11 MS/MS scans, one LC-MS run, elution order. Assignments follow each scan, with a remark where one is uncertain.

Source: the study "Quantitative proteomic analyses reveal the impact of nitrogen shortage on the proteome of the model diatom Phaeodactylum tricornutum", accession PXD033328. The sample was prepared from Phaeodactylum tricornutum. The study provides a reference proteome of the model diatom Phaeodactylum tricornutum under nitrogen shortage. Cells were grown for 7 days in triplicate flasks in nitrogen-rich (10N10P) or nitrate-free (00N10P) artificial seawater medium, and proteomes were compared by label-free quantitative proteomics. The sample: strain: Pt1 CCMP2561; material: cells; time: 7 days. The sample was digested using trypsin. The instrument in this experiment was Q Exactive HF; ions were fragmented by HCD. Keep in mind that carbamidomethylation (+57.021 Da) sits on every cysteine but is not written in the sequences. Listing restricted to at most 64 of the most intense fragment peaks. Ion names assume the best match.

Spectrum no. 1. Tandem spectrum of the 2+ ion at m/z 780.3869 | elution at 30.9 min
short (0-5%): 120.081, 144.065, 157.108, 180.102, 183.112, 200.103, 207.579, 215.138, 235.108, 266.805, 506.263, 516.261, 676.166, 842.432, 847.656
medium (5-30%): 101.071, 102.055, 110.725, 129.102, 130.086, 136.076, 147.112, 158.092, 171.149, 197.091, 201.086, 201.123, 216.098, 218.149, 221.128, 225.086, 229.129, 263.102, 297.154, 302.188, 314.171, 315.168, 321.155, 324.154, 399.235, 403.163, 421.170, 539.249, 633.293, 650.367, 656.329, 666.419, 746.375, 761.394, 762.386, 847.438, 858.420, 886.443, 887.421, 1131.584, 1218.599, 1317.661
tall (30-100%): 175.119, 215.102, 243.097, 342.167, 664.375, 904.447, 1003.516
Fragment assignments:
ion	m/z
immonium Q	101.071
immonium E	102.055
y1-H2O	157.108
y1-NH3	158.092
y1	175.119
internal-IS-H2O	183.112
internal-IS	201.123
a2	215.102
internal-TI	215.138
internal-SQ	216.098
b2-H2O	225.086
b2	243.097
internal-VSQ-H2O	297.154
a3	314.171
internal-VSQ	315.168
b3-H2O	324.154
b3	342.167
b5-H2O	539.249
y6	633.293
b6	656.329
y7	746.375
y8	847.438
y9-H2O	886.443
y9-NH3	887.421
y9	904.447
y10	1003.516
y11	1131.584
y12	1218.599
y13	1317.661
Ranking:
* [Acetyl]-AEVSQVGTISANADR [70%]
* something unlisted [30%]
Observed mass: 1558.759 Da

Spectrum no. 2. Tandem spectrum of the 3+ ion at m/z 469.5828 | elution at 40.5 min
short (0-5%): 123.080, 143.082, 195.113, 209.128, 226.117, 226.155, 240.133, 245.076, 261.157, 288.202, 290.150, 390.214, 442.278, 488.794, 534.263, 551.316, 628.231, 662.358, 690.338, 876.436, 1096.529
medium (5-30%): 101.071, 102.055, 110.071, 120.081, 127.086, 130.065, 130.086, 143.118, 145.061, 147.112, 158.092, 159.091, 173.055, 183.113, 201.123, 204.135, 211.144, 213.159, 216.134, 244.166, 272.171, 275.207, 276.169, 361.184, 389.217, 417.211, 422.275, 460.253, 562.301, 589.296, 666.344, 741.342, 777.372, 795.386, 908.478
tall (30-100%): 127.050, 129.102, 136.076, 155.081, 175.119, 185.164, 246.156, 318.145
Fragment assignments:
ion	m/z
immonium E	102.055
immonium Y	136.076
y1-NH3	158.092
y1	175.119
a2	185.164
b2	213.159
y2	246.156
internal-PGY	318.145
y3	361.184
internal-VPGY	417.211
y4	460.253
y5	589.296
y6	690.338
y7	777.372
y8	876.436
y10	1096.529
Ranking:
* IVPGYVSTEVDAR isolated at M+1 [99%]
Observed mass: 1405.727 Da (M+1 peak) | Residues whose order the peaks leave open: I1-V2, G4-Y5

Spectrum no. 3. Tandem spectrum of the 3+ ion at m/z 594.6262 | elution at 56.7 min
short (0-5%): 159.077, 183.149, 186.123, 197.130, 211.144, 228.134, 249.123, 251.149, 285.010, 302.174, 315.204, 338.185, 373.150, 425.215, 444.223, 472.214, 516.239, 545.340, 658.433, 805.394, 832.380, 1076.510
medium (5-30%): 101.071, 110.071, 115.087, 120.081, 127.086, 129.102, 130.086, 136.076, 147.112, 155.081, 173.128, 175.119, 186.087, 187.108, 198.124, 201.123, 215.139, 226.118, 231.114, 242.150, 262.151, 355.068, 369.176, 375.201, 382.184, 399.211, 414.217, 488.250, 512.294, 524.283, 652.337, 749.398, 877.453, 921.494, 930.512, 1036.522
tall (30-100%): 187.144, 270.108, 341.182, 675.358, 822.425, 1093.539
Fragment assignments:
ion	m/z
immonium Q	101.071
immonium F	120.081
immonium Y	136.076
y1	175.119
a2	249.123
y2	338.185
b3-H2O	373.150
y6++	375.201
y3	425.215
b4-H2O	472.214
y4	524.283
y5	652.337
y6	749.398
y8	877.453
Ranking:
* EFNVEANVGAPQVSYR isolated at M+2 [75%]
* EFNVEAN[Deamidated]VGAPQVSYR isolated at M+1 [10%]
The extra dalton could be deamidation or an isotope peak.
Observed mass: 1780.857 Da (M+2 peak)

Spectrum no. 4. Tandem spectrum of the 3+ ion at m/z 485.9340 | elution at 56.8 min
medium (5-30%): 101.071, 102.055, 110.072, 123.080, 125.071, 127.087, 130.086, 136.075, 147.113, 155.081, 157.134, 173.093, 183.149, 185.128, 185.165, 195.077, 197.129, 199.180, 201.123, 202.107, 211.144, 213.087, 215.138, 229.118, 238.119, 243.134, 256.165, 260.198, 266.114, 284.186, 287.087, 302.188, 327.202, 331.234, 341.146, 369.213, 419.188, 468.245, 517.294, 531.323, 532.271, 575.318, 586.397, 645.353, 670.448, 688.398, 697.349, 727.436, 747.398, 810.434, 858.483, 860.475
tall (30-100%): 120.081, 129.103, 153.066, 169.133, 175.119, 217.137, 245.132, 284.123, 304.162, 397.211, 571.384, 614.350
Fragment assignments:
ion	m/z
immonium E	102.055
y1	175.119
a2	201.123
b2	229.118
y2	304.162
internal-PEN	341.146
b7-NH3++	397.211
y3	419.188
y4	532.271
y5	645.353
b6	697.349
b7	810.434
Ranking:
* DLKPENILIDER isolated at M+1 [99%]
Observed mass: 1454.780 Da (M+1 peak) | Residues whose order the peaks leave open: D1-L2, K3-N6

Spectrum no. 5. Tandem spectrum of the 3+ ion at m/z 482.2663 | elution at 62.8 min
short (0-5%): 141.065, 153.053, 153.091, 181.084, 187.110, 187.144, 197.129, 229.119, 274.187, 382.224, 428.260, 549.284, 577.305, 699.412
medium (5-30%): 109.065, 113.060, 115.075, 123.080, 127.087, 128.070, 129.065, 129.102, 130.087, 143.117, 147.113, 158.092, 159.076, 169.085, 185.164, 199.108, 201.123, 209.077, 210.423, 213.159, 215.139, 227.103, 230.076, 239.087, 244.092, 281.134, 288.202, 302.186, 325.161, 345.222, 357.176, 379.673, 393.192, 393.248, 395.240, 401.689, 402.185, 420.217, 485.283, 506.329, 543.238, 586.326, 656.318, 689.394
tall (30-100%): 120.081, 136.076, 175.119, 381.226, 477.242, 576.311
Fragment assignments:
ion	m/z
y1-NH3	158.092
a2	159.076
y1	175.119
internal-INE	357.176
y4	420.217
y5	477.242
b5	543.238
y6	576.311
b6	656.318
y7	689.394
Ranking:
* ADINEIVLVGGSTR isolated at M+1 [99%]
Observed mass: 1443.777 Da (M+1 peak) | Residues whose order the peaks leave open: A1-E5, G11-T13

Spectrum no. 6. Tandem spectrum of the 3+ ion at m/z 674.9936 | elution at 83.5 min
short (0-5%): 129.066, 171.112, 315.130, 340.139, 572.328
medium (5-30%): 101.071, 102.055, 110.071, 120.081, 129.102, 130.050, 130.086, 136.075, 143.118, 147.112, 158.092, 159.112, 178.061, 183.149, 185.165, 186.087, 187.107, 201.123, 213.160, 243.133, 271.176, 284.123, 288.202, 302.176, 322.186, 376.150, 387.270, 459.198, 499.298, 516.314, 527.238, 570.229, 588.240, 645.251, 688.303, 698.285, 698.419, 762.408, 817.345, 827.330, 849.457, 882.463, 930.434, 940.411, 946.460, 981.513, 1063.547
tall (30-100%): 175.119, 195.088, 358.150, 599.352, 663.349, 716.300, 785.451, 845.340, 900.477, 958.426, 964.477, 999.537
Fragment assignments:
ion	m/z
internal-GA-CO	101.071
immonium E	102.055
immonium H	110.071
internal-GA	129.066
immonium Y	136.075
y1-NH3	158.092
internal-SV-CO	159.112
y1	175.119
internal-LV-CO	185.165
internal-SV	187.107
b2	195.088
internal-LV	213.160
internal-EL	243.133
y2-NH3	271.176
y2	288.202
b3-H2O	340.139
b3	358.150
internal-VM[Oxidation]E	376.150
y3	387.270
b4	459.198
y4	516.314
b5-H2O	570.229
b5	588.240
y5-CH4SO	599.352
y5	663.349
a7	688.303
b7-H2O	698.285
y6-CH4SO	698.419
b7	716.300
y7-CH4SO	785.451
a8	817.345
b8-H2O	827.330
b8	845.340
y7	849.457
y8-CH4SO	900.477
a9	930.434
b9-H2O	940.411
y8-H2O	946.460
b9	958.426
y8	964.477
y9	1063.547
Ranking:
* GHYTEGAELVDSVM[Oxidation]EVIR isolated at M+2 [99%]
Observed mass: 2021.959 Da (M+2 peak) | Residues whose order the peaks leave open: G1-H2, G6-A7, S12-V13

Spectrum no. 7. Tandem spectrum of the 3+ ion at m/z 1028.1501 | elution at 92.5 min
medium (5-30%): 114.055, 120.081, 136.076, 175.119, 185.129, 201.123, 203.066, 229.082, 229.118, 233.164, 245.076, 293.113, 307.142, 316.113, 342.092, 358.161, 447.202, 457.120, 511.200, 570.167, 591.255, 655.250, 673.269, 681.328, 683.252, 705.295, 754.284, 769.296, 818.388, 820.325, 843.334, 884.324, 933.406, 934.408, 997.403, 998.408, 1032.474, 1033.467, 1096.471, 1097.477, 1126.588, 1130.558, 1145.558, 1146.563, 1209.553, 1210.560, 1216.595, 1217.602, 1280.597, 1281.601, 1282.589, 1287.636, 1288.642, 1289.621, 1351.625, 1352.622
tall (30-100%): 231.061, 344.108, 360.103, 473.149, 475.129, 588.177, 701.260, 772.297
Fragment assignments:
ion	m/z
immonium Y	136.076
y1	175.119
a2	201.123
b2	229.118
y6	681.328
y7	818.388
y10	1130.558
Ranking:
* EVYEGEVTELTVEETQDALQHANTYGR isolated at M+1 [55%]
* something unlisted [45%]
Observed mass: 3081.428 Da (M+1 peak)

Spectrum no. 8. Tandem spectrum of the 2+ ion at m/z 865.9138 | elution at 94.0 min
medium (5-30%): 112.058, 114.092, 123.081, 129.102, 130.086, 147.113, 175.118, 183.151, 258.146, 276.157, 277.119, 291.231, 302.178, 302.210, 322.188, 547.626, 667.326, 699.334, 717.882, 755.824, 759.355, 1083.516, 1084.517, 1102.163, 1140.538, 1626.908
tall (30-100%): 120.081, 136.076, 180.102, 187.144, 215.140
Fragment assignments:
ion	m/z
immonium F	120.081
y1-H2O	129.102
y1-NH3	130.086
y1	147.113
a2	187.144
b2	215.140
y2-H2O	258.146
y2	276.157
internal-FE	277.119
y5	699.334
y9	1083.516
y9 isotope	1084.517
y10	1140.538
Ranking:
* TIIM[Oxidation]N[Deamidated]GPMGVFEFEK isolated at M+1 [85%]
* something unlisted [15%]
Observed mass: 1729.813 Da (M+1 peak) | Residues whose order the peaks leave open: T1-I2, I3-N5, P7-V10, F11-F13

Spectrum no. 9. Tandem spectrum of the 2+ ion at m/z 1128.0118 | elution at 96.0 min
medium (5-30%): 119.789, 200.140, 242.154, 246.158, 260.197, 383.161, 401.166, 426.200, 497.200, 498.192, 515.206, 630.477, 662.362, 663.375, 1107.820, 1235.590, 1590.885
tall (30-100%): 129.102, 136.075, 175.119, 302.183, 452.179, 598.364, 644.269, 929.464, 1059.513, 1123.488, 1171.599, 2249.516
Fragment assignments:
ion	m/z
y1	175.119
y2	246.158
b4-H2O	383.161
b4	401.166
b5-H2O	497.200
b5	515.206
y6-CH4SO	598.364
b6-H2O	644.269
y6	662.362
y9-CH4SO	929.464
y11-CH4SO	1171.599
y11	1235.590
Ranking:
* EGVDNFDEILEESDGIM[Oxidation]VAR isolated at M+1 [90%]
Observed mass: 2254.009 Da (M+1 peak) | Residues whose order the peaks leave open: E1-D4, F6-I9, L10-D14, G15-V18

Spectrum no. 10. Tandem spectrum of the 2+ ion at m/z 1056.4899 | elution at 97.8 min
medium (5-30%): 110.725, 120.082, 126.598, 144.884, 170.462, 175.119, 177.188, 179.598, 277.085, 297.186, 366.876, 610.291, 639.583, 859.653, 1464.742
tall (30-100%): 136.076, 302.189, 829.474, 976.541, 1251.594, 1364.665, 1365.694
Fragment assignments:
ion	m/z
immonium F	120.082
y1	175.119
y7	829.474
y8	976.541
y10	1251.594
y11	1364.665
Ranking:
* GNEM[Oxidation]AEVLCDFPELTLTR isolated at M+1 [70%]
* GN[Deamidated]EM[Oxidation]AEVLCDFPELTLTR [15%]
The extra dalton could be deamidation or an isotope peak.
Observed mass: 2110.965 Da (M+1 peak)

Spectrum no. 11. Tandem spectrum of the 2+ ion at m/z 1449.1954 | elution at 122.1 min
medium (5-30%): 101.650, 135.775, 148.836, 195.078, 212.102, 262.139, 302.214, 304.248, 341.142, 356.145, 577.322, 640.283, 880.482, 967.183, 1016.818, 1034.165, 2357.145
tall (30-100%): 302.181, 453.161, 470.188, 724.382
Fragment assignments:
ion	m/z
b2-NH3	195.078
b2	212.102
y2	262.139
b3	341.142
internal-PEE	356.145
b4-NH3	453.161
b4	470.188
y5	577.322
b6	640.283
y6	724.382
y8	880.482
Ranking:
* NPEEIGWGSVGAEIVCESTGVFTTIDK isolated at M+2 [90%]
Observed mass: 2896.376 Da (M+2 peak) | Residues whose order the peaks leave open: N1-P2, I5-G6, W7-T19, G20-V21, T23-I25, D26-K27